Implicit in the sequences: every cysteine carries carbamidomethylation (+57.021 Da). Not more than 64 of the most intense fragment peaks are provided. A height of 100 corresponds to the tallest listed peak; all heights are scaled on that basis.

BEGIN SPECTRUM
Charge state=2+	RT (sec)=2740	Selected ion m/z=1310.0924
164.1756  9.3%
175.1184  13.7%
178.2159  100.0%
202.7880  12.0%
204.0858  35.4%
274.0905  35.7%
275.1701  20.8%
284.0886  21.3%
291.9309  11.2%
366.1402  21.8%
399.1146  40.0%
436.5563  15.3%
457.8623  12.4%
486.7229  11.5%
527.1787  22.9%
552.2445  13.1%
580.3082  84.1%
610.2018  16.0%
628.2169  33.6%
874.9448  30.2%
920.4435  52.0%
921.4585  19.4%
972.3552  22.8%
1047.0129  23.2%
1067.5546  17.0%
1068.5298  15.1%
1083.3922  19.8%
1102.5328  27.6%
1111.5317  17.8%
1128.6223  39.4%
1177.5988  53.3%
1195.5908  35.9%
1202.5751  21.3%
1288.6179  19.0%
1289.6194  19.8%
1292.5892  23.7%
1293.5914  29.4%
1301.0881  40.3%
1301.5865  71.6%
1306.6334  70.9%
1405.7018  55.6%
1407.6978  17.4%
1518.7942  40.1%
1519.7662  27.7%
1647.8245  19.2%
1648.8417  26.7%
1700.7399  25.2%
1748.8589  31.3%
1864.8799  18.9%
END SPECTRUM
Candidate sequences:
  D(-h2o)GEDQTQDTELVETRPAGDGTFQK	0.60
  DGE(-h2o)DQTQDTELVETRPAGDGTFQK	0.15
  DGED(-h2o)QTQDTELVETRPAGDGTFQK	0.15
Localization is not certain.
Measured neutral mass: 2618.170 Da
Fragment annotation (best match): 275.1701 y2+; 284.0886 b3+; 399.1146 b4+; 527.1787 b5+; 580.3082 y5+; 610.2018 b6-H2O+; 628.2169 b6+; 874.9448 y16++; 920.4435 y9+; 972.3552 b9+; 1047.0129 y19++; 1083.3922 b10-H2O+; 1102.5328 y20-NH3++; 1177.5988 y11+; 1288.6179 y12-H2O+; 1289.6194 y12-NH3+; 1301.0881 p-H2O++; 1301.5865 p-NH3++; 1306.6334 y12+; 1405.7018 y13+; 1518.7942 y14+; 1647.8245 y15+; 1648.8417 y15+ iso1; 1748.8589 y16+

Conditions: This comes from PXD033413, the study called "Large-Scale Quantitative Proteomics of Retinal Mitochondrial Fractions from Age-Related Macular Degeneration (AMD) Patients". The biological material was derived from Homo sapiens. Sample conditions: material: retinal pigment epithelium, organelle-enriched fraction; clinical group: no AMD (Minnesota Grading System stage 1). Protease for the digest: trypsin. What were the spectra measured on? Orbitrap Fusion Lumos.